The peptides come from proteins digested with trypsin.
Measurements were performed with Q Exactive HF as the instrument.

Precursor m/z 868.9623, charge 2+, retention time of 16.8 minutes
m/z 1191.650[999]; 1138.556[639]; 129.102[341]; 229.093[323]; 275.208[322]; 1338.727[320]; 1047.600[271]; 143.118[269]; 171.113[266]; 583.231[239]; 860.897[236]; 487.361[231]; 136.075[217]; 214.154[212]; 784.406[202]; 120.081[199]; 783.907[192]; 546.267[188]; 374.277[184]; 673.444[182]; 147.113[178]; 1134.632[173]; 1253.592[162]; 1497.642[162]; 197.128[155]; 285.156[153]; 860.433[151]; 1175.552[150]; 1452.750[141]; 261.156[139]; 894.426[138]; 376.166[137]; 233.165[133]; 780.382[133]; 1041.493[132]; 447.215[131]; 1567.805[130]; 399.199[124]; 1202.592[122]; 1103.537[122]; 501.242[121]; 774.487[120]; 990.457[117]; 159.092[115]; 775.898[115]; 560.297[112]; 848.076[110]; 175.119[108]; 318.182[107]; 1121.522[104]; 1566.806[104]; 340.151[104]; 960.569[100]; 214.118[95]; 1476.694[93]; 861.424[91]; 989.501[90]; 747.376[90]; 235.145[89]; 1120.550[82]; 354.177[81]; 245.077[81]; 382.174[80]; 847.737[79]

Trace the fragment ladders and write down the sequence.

For precursor m/z 868.9623 and charge 2+: neutral mass 1735.910 Da.

Take water plus a proton (19.018) as the start and read the y series from the C-terminus:
y1 147.113: +128.095 = K
y2 275.208: +128.095 = K
y3 374.277: +99.069 = V
y4 487.361: +113.084 = L/I
y5 673.444: +186.083 = W
y6 774.487: +101.043 = T
y7 960.569: +186.082 = W
y8 1047.600: +87.031 = S
y9 1134.632: +87.032 = S
y10 1191.650: +57.018 = G
y11 1338.727: +147.077 = F
y13 1566.806: +228.079 = possibly M + P, or N + N (order not shown)
Intact peptide (MH+) less the final y ion: 170.11 = possibly A + V, or G + L/I (order not shown)

b series, N-terminal end first, starting from the mass of a proton (1.007):
b2 171.113: +170.106 = possibly A + V, or G + L/I (order not shown)
b3 285.156: +114.043 = N
b4 399.199: +114.043 = N
b5 546.267: +147.068 = F

Combined: (170.106 Da)NNFGSSWTWLVKK. These steps give only the mass of each gap. I and L are not distinguished.

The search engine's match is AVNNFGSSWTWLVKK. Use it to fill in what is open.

170.106 = AV (calculated 170.106)
Total: 1735.905 Da calculated, 1735.910 Da from the precursor.

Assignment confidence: high, 99%
Assignments:
y1 +K 147.11
y2 +K 275.21
y3 +V 374.28
y4 +L 487.36
y5 +W 673.44
y6 +T 774.49
y7 +W 960.57
y8 +S 1047.60
y9 +S 1134.63
y10 +G 1191.65
y11 +F 1338.73
y13 +NN 1566.81
y13 2+ 783.91
b2 +AV 171.11
b3 +N 285.16
b4 +N 399.20
b5 +F 546.27
y1-H2O 129.10
b4-NH3 382.17
a2 143.12
int VN 214.12
int NN 229.09
imm F 120.08
imm W 159.09
y13 2+ iso1 784.41
y13 iso1 1567.81